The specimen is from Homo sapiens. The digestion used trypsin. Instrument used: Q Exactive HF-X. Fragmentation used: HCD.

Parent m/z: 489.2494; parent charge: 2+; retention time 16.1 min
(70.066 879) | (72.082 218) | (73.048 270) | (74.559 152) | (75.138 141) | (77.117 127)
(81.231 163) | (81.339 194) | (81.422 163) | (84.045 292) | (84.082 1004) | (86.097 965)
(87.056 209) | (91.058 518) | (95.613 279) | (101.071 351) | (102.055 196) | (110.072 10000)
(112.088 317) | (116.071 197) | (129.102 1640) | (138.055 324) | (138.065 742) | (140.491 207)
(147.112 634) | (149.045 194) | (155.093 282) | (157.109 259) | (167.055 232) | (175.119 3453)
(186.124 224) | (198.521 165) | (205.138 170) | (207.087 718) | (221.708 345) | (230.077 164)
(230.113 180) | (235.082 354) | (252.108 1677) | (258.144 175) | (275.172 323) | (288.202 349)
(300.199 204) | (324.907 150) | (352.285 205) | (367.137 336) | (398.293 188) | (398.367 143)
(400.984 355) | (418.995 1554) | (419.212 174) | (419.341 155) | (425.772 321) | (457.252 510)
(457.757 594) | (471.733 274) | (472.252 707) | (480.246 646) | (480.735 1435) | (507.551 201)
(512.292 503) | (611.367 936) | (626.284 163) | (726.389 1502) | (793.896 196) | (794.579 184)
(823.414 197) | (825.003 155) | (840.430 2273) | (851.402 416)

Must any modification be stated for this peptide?
No, there is none to report.

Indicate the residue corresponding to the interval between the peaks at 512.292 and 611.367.
Observed 99.075, residue mass 99.068, matched to valine (V).

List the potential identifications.
HNDVSHLR, 99%

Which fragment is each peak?
72.082 -> imm(V) | 86.097 -> imm(L/I) | 87.056 -> imm(N) | 110.072 -> imm(H) | 112.088 -> imm(R-NH3) | 157.109 -> y1-H2O | 175.119 -> y1 | 230.077 -> int(ND) | 235.082 -> b2-NH3 | 252.108 -> b2 | 288.202 -> y2 | 367.137 -> b3 | 480.246 -> precursor-H2O^2 | 480.735 -> precursor-NH3^2 | 512.292 -> y4 | 611.367 -> y5 | 726.389 -> y6 | 840.430 -> y7

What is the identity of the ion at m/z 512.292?
The peak at m/z 512.292 is the ion y4, which here means the last 4 residues (SHLR), charge 1+.

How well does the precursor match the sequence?
From the calculated m/z, 489.2492, an error of +0.4 ppm follows.

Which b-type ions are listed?
b2 and b3.